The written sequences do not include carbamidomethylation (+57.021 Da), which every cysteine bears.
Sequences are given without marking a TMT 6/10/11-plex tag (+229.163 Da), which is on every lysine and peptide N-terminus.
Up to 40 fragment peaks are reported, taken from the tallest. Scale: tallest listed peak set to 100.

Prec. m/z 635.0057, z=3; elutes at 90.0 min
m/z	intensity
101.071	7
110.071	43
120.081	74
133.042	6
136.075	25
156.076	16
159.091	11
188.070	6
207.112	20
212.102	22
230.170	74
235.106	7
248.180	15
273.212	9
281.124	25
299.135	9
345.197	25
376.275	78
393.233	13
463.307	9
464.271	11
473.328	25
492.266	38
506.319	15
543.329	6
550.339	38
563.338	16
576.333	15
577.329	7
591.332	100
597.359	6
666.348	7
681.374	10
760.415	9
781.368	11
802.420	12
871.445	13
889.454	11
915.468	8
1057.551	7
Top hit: DFVPNSVSFSW[Dioxidation]K - probable, 90%
Formula: C83[13C]8H133N17[15N]2O25
Calculated mass: 1901.9929 Da
Matched intensity: 68%
Observed mass: 1901.995 Da
Fragment assignments:
  376.275 y1
  681.374 y3
  915.468 y5
  345.197 b1
  492.266 b2
  591.332 b3
  802.420 b5
  889.454 b6
  576.333 y2-18
  871.445 b6-18
  1057.551 b8-18
  464.271 a2
  563.338 a3
  207.112 int. SF-28
  212.102 int. PN
  235.106 int. SF
  281.124 int. PNS-18
  299.135 int. PNS
  120.081 immonium F
  159.091 immonium W
  230.170 cleaved tag

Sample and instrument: Sample species: Bos taurus. Digested with trypsin. Analysis was carried out on Q Exactive Plus.